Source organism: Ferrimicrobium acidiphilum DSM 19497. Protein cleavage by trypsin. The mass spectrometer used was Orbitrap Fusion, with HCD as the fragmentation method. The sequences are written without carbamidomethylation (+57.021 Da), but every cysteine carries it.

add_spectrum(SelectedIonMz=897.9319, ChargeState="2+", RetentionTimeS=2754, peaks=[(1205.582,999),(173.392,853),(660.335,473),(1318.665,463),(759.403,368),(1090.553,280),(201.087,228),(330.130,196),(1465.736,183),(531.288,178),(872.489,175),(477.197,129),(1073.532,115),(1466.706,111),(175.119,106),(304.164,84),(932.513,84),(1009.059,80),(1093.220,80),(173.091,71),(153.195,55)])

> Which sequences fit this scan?
AEEFLDW[+31.9898]LVEQVER
Confidence: strong

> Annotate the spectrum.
{"175.119": "y1", "304.164": "y2", "531.288": "y4", "660.335": "y5", "759.403": "y6", "872.489": "y7", "1090.553": "y8", "1205.582": "y9", "1318.665": "y10", "1465.736": "y11", "201.087": "b2", "330.130": "b3", "477.197": "b4", "1073.532": "y8-NH3", "173.091": "a2"}